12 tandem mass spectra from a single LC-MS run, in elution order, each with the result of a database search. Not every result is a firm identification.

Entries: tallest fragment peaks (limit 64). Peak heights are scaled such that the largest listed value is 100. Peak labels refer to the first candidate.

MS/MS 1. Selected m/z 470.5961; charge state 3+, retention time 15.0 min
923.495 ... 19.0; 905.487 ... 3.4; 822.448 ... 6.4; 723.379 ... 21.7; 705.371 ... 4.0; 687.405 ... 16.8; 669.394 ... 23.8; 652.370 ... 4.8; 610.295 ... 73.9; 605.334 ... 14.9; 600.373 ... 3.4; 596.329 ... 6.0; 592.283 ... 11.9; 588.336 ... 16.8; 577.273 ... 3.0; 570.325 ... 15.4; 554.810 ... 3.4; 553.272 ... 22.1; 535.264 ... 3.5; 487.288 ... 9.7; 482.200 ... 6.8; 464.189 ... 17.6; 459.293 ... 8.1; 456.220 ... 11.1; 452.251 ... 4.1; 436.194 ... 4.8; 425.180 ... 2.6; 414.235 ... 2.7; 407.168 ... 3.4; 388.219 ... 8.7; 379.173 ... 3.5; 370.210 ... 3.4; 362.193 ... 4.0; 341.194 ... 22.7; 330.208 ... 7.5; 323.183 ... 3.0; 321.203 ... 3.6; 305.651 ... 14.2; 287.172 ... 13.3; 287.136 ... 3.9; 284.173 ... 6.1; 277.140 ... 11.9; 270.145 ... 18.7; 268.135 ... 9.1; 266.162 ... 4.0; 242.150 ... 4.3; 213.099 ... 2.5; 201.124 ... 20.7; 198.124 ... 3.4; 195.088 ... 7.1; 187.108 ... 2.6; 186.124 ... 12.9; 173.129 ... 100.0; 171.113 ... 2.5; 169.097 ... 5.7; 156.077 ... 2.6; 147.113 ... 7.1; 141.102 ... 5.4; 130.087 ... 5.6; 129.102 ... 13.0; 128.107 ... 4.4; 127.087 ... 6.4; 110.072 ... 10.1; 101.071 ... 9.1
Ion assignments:
147.11  y1+
284.17  y2+
341.19  y3+
456.22  y4+
553.27  y5+
277.14  y5++
610.30  y6+
305.65  y6++
723.38  y7+
362.19  y7++
822.45  y8+
923.50  y9+
554.81  y10++
370.21  y10+++
605.33  y11++
201.12  b2+
487.29  b4+
588.34  b5+
687.41  b6+
129.10  y1-H2O+
130.09  y1-NH3+
266.16  y2-H2O+
323.18  y3-H2O+
535.26  y5-H2O+
268.14  y5-H2O++
592.28  y6-H2O+
705.37  y7-H2O+
905.49  y9-H2O+
596.33  y11-H2O++
570.33  b5-H2O+
669.39  b6-H2O+
173.13  a2+
459.29  a4+
171.11  internal IG
195.09  internal GH
287.17  internal TK(+57.02)
388.22  internal TK(+57.02)T
407.17  internal PDGH
110.07  imm(H)
ID: TVTK(+57.02)TVIGPDGHK, favoured
Observed mass: 1408.766 Da

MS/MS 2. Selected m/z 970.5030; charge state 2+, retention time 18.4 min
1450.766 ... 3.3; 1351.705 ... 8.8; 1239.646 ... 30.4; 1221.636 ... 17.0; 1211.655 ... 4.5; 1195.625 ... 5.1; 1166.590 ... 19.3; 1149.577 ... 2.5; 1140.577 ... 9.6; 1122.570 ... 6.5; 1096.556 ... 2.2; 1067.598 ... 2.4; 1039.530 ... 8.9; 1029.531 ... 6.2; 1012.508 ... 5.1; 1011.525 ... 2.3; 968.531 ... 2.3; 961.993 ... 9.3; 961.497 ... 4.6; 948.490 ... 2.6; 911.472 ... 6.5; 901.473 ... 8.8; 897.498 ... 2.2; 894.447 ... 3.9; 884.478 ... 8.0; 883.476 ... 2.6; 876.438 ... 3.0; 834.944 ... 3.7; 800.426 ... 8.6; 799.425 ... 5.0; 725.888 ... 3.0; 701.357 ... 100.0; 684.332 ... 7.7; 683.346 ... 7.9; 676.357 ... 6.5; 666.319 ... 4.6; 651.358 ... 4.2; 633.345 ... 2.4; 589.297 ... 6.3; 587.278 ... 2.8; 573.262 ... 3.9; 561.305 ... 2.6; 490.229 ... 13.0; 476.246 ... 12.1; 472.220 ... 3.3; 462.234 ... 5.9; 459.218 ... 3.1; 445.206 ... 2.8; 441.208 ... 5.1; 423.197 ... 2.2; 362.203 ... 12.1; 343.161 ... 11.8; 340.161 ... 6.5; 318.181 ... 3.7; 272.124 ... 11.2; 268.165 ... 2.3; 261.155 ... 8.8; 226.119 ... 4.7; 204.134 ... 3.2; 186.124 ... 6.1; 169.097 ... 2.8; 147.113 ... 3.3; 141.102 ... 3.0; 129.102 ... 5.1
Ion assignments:
147.11  y1+
204.13  y2+
261.16  y3+
362.20  y4+
476.25  y5+
701.36  y7+
800.43  y8+
901.47  y9+
1029.53  y10+
1166.59  y11+
1351.71  y12+
676.36  y12++
1450.77  y13+
725.89  y13++
799.43  y14++
834.94  y15++
884.48  y16++
272.12  b3+
343.16  b4+
490.23  b5+
589.30  b6+
911.47  b8+
1039.53  b9+
1140.58  b10+
1239.65  b11+
129.10  y1-H2O+
186.12  y2-H2O+
459.22  y5-NH3+
587.28  y6-NH3+
683.35  y7-H2O+
684.33  y7-NH3+
1011.53  y10-H2O+
1012.51  y10-NH3+
472.22  b5-H2O+
894.45  b8-NH3+
1122.57  b10-H2O+
1221.64  b11-H2O+
462.23  a5+
561.31  a6+
883.48  a8+
1211.66  a11+
961.50  p-H2O++
961.99  p-NH3++
226.12  internal PQ
318.18  internal VAF
340.16  internal PQN
441.21  internal PQNT
ID: GDVAFVK(+57.02)HQTVPQNTGGK, probable
Formula: C84H134N26O27
Calculated mass: 1938.9912 Da
Intensity explained: 90%
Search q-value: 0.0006
Observed mass: 1938.991 Da

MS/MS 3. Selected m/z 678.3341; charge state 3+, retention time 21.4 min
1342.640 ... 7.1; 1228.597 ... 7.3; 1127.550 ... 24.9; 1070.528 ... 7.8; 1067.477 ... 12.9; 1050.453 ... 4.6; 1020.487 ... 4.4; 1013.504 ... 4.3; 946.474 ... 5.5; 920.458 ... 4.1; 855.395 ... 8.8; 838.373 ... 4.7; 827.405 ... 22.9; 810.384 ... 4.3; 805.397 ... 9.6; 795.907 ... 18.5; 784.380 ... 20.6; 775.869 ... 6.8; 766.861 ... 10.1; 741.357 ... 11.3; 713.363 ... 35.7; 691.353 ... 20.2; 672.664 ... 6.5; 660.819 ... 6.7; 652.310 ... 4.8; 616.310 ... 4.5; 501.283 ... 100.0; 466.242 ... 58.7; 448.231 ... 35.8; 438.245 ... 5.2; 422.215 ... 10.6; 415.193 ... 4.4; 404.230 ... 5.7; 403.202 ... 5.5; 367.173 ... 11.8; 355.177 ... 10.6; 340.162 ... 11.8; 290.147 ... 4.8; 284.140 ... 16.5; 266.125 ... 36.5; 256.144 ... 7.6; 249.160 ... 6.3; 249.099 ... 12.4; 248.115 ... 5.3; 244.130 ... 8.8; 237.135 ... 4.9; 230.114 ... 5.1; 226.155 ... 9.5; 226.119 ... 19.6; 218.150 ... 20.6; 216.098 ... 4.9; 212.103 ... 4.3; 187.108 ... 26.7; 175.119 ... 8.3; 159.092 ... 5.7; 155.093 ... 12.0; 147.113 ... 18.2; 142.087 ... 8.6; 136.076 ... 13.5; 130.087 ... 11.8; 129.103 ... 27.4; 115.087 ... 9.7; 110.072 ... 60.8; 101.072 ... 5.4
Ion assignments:
147.11  y1+
218.15  y2+
404.23  y3+
501.28  y4+
616.31  y5+
713.36  y6+
827.41  y7+
1013.50  y8+
1070.53  y9+
1127.55  y10+
1228.60  y11+
1342.64  y12+
784.38  y14++
266.13  b2+
367.17  b3+
466.24  b4+
691.35  b6+
805.40  b7+
403.20  b7++
1020.49  b10+
660.82  b12++
766.86  b14++
129.10  y1-H2O+
130.09  y1-NH3+
810.38  y7-NH3+
775.87  y14-NH3++
248.12  b2-H2O+
249.10  b2-NH3+
448.23  b4-H2O+
652.31  b12-NH3++
438.25  a4+
672.66  p-NH3+++
212.10  internal NP
216.10  internal NT
226.12  internal PQ
230.11  internal QT
244.13  internal GK(+58.01)
256.14  internal PW-CO
284.14  internal PW
340.16  internal PQN
355.18  internal PWA
415.19  internal GGK(+58.01)N
101.07  imm(Q)
110.07  imm(H)
159.09  imm(W)
ID: HQTVPQNTGGK(+58.01)NPDPWAK, favoured
Observed mass: 2031.980 Da

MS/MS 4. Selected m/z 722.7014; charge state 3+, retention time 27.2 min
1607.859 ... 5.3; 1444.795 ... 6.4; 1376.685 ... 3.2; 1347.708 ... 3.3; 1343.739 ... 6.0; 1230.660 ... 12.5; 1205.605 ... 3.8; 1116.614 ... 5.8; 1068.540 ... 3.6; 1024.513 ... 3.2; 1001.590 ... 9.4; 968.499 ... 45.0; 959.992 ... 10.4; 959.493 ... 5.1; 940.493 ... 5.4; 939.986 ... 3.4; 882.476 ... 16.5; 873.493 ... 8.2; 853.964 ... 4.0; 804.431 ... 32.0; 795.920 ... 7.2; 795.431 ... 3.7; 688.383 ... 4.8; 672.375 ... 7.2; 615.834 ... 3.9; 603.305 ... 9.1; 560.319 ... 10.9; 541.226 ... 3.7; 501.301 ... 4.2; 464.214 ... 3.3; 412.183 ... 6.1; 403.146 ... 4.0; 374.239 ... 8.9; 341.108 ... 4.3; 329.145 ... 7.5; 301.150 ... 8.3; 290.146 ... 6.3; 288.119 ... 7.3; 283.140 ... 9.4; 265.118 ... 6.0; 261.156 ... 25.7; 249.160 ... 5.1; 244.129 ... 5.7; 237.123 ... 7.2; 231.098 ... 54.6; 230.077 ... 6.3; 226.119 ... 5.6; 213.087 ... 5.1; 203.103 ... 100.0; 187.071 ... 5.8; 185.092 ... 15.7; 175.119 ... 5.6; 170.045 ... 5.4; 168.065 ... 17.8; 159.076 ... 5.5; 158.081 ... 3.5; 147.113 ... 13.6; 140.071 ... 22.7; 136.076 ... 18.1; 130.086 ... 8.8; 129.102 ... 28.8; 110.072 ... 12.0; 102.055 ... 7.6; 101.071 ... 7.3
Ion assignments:
147.11  y1+
261.16  y2+
374.24  y3+
560.32  y4+
688.38  y5+
873.49  y6+
1001.59  y7+
501.30  y7++
1116.61  y8+
1230.66  y9+
615.83  y9++
1343.74  y10+
672.38  y10++
1444.80  y11+
1607.86  y12+
804.43  y12++
853.96  y13++
882.48  y14++
939.99  y15++
968.50  y16++
231.10  b2+
288.12  b3+
403.15  b4+
129.10  y1-H2O+
130.09  y1-NH3+
244.13  y2-NH3+
795.43  y12-H2O++
795.92  y12-NH3++
959.49  y16-H2O++
959.99  y16-NH3++
1024.51  y17-NH3++
213.09  b2-H2O+
541.23  b6-H2O+
203.10  a2+
159.08  internal EG-CO
187.07  internal EG
230.08  internal ND
237.12  internal YT-CO
265.12  internal YT
329.15  internal GDGV
101.07  imm(Q)
102.06  imm(E)
136.08  imm(Y)
940.49  y15++ 13C
ID: TEGDGVYTLNDKK(+57.02)QWINK, probable
Formula: C95H148N26O32
Calculated mass: 2165.0753 Da
Intensity explained: 78%
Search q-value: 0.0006
Observed mass: 2165.082 Da

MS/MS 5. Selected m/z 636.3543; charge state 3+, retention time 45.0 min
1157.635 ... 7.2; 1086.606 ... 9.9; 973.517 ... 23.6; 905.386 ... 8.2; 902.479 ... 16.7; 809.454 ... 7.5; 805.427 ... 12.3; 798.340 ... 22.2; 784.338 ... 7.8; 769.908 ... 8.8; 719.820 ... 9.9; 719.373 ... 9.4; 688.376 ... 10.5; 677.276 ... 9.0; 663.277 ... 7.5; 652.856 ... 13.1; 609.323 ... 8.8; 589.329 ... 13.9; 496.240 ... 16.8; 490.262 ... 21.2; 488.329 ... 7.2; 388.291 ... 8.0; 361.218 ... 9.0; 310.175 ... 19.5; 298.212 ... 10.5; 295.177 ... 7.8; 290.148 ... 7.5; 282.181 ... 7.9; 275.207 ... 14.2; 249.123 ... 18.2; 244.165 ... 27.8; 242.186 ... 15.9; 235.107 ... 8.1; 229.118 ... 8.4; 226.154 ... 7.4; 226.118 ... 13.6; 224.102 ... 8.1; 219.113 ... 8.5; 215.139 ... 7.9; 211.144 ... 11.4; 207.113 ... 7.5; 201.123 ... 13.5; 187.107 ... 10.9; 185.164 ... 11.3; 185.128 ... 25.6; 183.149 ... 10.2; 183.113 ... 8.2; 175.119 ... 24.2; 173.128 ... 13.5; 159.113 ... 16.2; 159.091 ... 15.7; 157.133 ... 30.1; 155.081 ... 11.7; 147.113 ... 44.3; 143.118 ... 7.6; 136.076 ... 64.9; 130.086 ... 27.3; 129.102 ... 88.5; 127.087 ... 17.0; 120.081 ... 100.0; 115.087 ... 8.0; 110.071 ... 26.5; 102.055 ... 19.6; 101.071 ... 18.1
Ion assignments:
147.11  y1+
488.33  y3+
902.48  y7+
973.52  y8+
1086.61  y9+
1157.64  y10+
652.86  y11++
688.38  y12++
769.91  y13++
805.43  y14++
185.13  b2+
298.21  b3+
129.10  y1-H2O+
130.09  y1-NH3+
157.13  a2+
290.15  internal AFA
101.07  imm(Q)
120.08  imm(F)
136.08  imm(Y)
ID: ALLAYAFALAGNQDK(+57.02)RK, favoured
Observed mass: 1906.041 Da

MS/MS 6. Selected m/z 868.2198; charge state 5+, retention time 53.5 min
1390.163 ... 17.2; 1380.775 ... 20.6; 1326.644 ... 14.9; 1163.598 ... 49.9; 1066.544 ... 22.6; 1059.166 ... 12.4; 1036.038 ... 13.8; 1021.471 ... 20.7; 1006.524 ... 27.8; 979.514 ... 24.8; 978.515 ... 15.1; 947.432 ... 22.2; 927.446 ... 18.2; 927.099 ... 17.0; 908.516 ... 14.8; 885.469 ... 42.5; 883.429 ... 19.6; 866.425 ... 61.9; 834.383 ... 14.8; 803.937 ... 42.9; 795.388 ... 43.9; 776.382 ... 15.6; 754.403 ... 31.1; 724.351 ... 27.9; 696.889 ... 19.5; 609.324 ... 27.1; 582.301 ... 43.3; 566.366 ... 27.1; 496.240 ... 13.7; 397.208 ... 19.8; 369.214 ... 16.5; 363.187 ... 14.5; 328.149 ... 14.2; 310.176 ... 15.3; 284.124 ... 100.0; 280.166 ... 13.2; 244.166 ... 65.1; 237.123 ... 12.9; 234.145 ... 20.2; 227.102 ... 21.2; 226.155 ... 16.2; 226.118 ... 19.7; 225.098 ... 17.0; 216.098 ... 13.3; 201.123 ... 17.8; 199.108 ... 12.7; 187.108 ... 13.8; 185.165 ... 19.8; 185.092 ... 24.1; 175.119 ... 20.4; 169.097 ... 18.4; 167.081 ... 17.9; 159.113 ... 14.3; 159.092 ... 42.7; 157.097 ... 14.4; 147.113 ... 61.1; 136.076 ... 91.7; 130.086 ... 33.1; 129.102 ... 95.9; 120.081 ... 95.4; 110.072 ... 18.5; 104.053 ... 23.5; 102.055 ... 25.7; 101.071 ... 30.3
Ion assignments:
175.12  y1+
696.89  y12++
754.40  y13++
803.94  y14++
885.47  y15++
978.52  y16++
199.11  b2+
328.15  b3+
834.38  b15++
947.43  b17++
101.07  imm(Q)
102.06  imm(E)
110.07  imm(H)
120.08  imm(F)
136.08  imm(Y)
159.09  imm(W)
ID: TPEVTC(+57.02)VVVDVSHEDPEVQFNWYVDGVEVHNAK(+57.02)TKPR, outside chance or TPEVTC(+57.02)VVVDVSHEDPEVQFNWYVDGVEVHNAKTK(+57.02)PR, outside chance
The site of the modification is ambiguous.
Observed mass: 4336.063 Da

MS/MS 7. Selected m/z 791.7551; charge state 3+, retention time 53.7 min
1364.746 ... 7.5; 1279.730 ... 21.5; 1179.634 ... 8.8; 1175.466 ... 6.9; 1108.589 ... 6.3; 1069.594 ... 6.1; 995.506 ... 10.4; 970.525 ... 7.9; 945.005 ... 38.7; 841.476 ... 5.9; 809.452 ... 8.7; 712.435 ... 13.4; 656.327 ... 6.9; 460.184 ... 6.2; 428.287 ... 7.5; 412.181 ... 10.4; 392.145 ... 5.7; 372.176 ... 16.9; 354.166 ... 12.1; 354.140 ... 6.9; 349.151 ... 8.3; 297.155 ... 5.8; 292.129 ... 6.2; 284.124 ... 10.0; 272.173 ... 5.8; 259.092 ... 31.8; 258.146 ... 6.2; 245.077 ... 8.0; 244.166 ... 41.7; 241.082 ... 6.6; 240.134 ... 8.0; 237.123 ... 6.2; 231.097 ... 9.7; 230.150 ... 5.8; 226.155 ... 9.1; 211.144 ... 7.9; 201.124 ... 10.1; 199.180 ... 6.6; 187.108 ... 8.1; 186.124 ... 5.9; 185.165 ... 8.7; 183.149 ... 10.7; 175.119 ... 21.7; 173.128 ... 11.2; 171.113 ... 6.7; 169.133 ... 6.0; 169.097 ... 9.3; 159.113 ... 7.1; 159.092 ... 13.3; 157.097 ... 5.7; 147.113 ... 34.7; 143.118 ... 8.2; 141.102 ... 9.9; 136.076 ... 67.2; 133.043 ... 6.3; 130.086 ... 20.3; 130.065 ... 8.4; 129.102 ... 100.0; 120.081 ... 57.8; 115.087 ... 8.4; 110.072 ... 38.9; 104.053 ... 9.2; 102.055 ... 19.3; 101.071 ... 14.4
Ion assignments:
147.11  y1+
995.51  y8+
1108.59  y9+
1179.63  y10+
1364.75  y11+
945.01  y16++
259.09  b2+
372.18  b3+
129.10  y1-H2O+
130.09  y1-NH3+
258.15  y4-H2O++
241.08  b2-H2O+
354.17  b3-H2O+
102.06  a1+
231.10  a2+
297.16  internal PAQ
412.18  internal PAQD
101.07  imm(Q)
120.08  imm(F)
ID: EELLPAQDIK(+57.02)ALFVSEEEKK, uncertain
Observed mass: 2372.243 Da

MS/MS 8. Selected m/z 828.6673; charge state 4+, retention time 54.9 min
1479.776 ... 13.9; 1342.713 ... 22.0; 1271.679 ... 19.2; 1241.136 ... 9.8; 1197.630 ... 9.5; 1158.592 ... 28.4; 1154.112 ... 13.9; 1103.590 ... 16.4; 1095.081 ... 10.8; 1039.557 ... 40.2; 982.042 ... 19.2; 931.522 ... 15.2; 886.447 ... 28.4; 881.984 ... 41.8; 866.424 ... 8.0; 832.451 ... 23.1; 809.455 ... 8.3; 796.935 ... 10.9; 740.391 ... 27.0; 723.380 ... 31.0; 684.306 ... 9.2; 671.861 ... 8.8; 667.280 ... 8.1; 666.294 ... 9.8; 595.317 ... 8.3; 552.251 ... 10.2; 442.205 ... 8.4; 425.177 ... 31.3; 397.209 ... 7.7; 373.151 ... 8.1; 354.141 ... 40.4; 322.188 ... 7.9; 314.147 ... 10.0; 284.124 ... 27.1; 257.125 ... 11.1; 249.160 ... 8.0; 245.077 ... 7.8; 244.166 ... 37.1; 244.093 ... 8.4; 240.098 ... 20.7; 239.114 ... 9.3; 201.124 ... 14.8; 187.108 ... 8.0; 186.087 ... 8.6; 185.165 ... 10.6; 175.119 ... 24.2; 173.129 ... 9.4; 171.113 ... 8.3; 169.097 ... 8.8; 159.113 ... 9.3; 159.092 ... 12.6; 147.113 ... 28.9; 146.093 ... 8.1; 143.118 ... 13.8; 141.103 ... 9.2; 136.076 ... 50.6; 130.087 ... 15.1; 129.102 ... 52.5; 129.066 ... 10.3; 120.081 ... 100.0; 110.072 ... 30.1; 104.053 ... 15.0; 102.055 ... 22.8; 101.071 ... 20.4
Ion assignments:
175.12  y1+
595.32  y5+
723.38  y7+
886.45  y8+
1158.59  y10+
1271.68  y11+
1342.71  y12+
671.86  y12++
1479.78  y13+
740.39  y13++
796.94  y14++
832.45  y15++
881.98  y16++
931.52  y17++
982.04  y18++
1039.56  y19++
1103.59  y20++
1154.11  y21++
1197.63  y22++
1241.14  y23++
257.13  b2+
442.21  b4+
684.31  b7+
1095.08  y20-NH3++
239.11  b2-H2O+
240.10  b2-NH3+
354.14  b3-NH3+
425.18  b4-NH3+
552.25  b5-H2O+
666.29  b7-H2O+
667.28  b7-NH3+
101.07  a1+
129.07  internal GA
143.12  internal VA-CO
171.11  internal VA
173.13  internal TV-CO
186.09  internal NA
201.12  internal TV
244.09  internal QD
314.15  internal QNA
322.19  internal ALH
110.07  imm(H)
120.08  imm(F)
136.08  imm(Y)
ID: QQNAQGGFSSTQDTVVALHALSK(+57.02)YGAATFTR, favoured
Observed mass: 3310.640 Da

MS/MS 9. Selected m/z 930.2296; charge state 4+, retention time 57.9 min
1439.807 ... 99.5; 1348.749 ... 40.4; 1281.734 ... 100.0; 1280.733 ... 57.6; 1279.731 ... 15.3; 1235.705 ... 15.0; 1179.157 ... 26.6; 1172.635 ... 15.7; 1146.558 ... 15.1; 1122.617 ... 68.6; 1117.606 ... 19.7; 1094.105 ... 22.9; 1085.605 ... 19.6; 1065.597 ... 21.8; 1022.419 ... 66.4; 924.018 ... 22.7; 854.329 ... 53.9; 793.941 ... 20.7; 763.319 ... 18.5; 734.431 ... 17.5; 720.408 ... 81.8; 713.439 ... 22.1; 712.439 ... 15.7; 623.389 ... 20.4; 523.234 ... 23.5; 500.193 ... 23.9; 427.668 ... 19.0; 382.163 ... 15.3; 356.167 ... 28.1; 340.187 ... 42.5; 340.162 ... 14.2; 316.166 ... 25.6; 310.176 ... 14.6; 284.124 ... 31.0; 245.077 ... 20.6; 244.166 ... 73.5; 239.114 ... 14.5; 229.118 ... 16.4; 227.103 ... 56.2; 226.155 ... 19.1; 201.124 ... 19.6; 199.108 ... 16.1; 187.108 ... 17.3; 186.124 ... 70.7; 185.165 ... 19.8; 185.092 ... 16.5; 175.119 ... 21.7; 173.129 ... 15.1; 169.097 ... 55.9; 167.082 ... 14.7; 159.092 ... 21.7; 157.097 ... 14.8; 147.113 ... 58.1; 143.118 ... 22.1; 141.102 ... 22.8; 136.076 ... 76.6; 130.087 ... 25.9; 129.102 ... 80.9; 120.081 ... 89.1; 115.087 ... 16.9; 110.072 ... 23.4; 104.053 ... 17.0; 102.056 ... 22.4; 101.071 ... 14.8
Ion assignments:
175.12  y1+
720.41  y6+
1117.61  y9+
1439.81  y12+
793.94  y13++
924.02  y15++
1065.60  y18++
1094.11  y19++
1122.62  y20++
1179.16  y21++
1235.71  y22++
1348.75  y24++
239.11  b2+
340.16  b3+
500.19  b4+
854.33  b7+
427.67  b7++
1022.42  b9+
340.19  internal PEL
523.23  internal PPC(+57.02)PA
102.06  imm(E)
104.05  imm(M)
110.07  imm(H)
120.08  imm(F)
ID: THTC(+57.02)PPC(+57.02)PAPELLGGPSVFLFPPKPK(+57.02)DTLMISR, uncertain or THTC(+57.02)PPC(+57.02)PAPELLGGPSVFLFPPKPKDTLM(+57.02)ISR, outside chance
The site of the modification is ambiguous.
Observed mass: 3716.889 Da

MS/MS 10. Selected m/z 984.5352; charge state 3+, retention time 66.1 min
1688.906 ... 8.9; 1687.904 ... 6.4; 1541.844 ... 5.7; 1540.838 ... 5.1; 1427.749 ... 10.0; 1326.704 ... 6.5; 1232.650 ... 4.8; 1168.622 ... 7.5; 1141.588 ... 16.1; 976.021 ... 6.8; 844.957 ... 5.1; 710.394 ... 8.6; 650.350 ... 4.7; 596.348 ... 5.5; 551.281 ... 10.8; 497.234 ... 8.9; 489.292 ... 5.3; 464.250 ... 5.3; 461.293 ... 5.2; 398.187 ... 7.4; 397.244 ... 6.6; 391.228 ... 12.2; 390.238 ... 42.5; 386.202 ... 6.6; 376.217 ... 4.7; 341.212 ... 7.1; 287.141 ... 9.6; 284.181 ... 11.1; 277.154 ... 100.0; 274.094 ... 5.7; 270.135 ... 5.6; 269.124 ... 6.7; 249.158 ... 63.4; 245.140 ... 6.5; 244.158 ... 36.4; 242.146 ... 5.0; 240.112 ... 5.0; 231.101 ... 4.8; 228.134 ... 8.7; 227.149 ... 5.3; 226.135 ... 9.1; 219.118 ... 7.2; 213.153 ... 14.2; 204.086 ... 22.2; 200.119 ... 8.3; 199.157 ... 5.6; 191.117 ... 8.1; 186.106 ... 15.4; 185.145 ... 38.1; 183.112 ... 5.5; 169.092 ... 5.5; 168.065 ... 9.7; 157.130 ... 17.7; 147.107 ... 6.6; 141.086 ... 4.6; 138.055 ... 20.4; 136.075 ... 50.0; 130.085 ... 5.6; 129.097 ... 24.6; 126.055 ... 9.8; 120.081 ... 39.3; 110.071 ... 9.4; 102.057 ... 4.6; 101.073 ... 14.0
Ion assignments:
464.25  y4+
551.28  y5+
650.35  y6+
1141.59  y11+
1326.70  y12+
1427.75  y13+
1540.84  y14+
1687.90  y15+
277.15  b2+
390.24  b3+
130.09  y1-NH3+
249.16  a2+
228.13  internal VQ
386.20  internal VQGT
120.08  imm(F)
136.08  imm(Y)
1541.84  y14+ 13C
1688.91  y15+ 13C
ID: LYLVQGTQVYVFLTK(+57.02)GGYTLVSGYPK, uncertain
Observed mass: 2950.584 Da

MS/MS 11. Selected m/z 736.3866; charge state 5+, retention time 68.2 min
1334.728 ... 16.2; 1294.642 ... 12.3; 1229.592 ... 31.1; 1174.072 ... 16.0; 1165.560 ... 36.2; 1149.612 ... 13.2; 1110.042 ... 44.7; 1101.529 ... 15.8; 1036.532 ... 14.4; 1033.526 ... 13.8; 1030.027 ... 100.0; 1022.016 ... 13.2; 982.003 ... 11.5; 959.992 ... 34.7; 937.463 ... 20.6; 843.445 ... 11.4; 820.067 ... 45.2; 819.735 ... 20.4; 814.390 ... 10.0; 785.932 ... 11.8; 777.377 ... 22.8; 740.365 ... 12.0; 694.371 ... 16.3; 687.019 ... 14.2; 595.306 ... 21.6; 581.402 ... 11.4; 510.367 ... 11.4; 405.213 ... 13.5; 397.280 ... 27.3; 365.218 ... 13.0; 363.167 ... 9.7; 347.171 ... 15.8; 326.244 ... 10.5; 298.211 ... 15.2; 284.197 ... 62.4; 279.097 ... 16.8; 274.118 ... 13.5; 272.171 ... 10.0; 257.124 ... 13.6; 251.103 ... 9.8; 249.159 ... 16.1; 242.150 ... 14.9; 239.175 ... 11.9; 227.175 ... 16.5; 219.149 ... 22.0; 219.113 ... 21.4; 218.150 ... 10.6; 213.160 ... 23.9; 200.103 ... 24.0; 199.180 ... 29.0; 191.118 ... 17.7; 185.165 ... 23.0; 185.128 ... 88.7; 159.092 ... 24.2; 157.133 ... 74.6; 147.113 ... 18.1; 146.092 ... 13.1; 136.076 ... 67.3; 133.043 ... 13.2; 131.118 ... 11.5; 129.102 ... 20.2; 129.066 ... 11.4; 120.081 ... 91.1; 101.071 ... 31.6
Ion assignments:
147.11  y1+
218.15  y2+
365.22  y3+
595.31  y5+
694.37  y6+
937.46  y8+
1036.53  y9+
1149.61  y10+
1334.73  y11+
785.93  y13++
843.45  y14++
1030.03  y17++
687.02  y17+++
1110.04  y18++
740.37  y18+++
1174.07  y19++
1294.64  y21++
185.13  b2+
284.20  b3+
397.28  b4+
510.37  b5+
581.40  b6+
129.10  y1-H2O+
1101.53  y18-NH3++
1165.56  y19-NH3++
1229.59  y20-NH3++
157.13  a2+
185.17  internal LV-CO
191.12  internal AF-CO
199.18  internal LI-CO
200.10  internal AQ
213.16  internal LV
219.11  internal AF
227.18  internal LI
242.15  internal LQ
257.12  internal QQ
298.21  internal LIA
326.24  internal LVL
347.17  internal FAQ
363.17  internal AQY
405.21  internal QYL
101.07  imm(Q)
120.08  imm(F)
133.04  imm(C(cam))
136.08  imm(Y)
ID: ALVLIAFAQYLQQC(+57.02)PFEDHVK(+57.02)LVNEVTEFAK, probable
Formula: C170H261N41O48S
Calculated mass: 3676.8963 Da
Intensity explained: 78%
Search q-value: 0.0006
Observed mass: 3676.897 Da

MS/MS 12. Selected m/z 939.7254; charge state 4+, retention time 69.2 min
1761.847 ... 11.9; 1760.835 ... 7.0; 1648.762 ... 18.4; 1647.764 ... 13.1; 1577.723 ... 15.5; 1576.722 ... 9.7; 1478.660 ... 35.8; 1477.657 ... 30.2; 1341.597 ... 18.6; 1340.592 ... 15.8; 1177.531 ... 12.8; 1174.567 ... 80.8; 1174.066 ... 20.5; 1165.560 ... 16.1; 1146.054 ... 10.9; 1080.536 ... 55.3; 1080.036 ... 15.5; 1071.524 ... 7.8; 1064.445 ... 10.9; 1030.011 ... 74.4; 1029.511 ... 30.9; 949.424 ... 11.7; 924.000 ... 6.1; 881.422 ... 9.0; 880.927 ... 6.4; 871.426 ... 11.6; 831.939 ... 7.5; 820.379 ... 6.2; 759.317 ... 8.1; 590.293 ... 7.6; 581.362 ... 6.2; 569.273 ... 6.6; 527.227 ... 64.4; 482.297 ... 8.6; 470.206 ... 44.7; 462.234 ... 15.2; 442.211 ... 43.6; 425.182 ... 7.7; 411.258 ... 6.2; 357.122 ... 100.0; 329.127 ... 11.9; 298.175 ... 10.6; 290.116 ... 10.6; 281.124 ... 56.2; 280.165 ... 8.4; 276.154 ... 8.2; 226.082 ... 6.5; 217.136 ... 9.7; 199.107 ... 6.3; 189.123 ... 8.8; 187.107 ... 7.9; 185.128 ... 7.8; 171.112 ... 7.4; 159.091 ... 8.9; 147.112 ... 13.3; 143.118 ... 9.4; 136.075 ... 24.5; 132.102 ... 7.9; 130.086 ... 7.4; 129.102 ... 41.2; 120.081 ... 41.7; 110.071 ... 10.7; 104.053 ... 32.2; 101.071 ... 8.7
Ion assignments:
147.11  y1+
871.43  y7+
831.94  b14++
924.00  b16++
129.10  y1-H2O+
130.09  y1-NH3+
101.07  imm(Q)
110.07  imm(H)
120.08  imm(F)
136.08  imm(Y)
ID: FK(+58.01)DLGEENFKALVLIAFAQYLQQC(+57.02)PFEDHVK, outside chance or FKDLGEENFK(+58.01)ALVLIAFAQYLQQC(+57.02)PFEDHVK, outside chance
The site of the modification is ambiguous.
Observed mass: 3754.872 Da

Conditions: The study covers Homo sapiens and Mycobacterium tuberculosis H37Rv. EBC lyophilised; 35 µg protein in 5% SDS, TCEP/chloroacetamide, S-Trap trypsin digestion; nanoLC C18 50 cm, 60 min gradient, Q Exactive HF-X DDA top12 HCD; Mascot search against human and M. tuberculosis H37Rv. Recorded for this sample: material: exhaled breath condensate; extract: total protein, trypsin digest. Protein digestion was performed with trypsin. Which instrument? Q Exactive HF-X.